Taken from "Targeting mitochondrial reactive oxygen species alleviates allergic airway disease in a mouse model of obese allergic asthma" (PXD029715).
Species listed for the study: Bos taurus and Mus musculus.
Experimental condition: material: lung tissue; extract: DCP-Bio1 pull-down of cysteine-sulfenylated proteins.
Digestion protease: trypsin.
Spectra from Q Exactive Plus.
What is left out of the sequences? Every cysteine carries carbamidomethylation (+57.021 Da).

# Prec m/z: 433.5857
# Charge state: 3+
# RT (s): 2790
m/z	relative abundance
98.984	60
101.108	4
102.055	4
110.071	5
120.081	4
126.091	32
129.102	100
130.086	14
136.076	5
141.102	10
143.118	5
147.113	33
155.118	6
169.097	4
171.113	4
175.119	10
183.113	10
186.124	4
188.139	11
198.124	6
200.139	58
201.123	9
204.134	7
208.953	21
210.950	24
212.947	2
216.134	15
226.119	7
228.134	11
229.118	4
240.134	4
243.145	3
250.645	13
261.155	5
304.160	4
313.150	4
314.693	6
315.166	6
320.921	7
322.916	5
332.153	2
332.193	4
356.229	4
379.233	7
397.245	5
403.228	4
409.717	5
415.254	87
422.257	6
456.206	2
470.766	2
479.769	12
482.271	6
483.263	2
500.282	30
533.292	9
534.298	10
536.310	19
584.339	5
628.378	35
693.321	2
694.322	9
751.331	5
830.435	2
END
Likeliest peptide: KNILDSKPAANK (confidence 0.99)
Formula: C56H99N17O18
Calculated monoisotopic mass: 1297.7354 Da
Precursor error: -0.1 ppm
Explained intensity: 34%
Taxon: Mus musculus
Measured neutral mass: 1297.735 Da
Residues whose order the peaks leave open: K1-N2
Assignments:
| m/z | ion |
|---|---|
| 147.113 | y1 |
| 261.155 | y2 |
| 332.193 | y3 |
| 403.228 | y4 |
| 500.282 | y5 |
| 250.645 | y5²⁺ |
| 628.378 | y6 |
| 314.693 | y6²⁺ |
| 830.435 | y8 |
| 243.145 | b2 |
| 356.229 | b3 |
| 584.339 | b5 |
| 129.102 | y1-H2O |
| 130.086 | y1-NH3 |
| 315.166 | y3-NH3 |
| 226.119 | b2-NH3 |
| 101.108 | a1 |
| 240.134 | int PAA |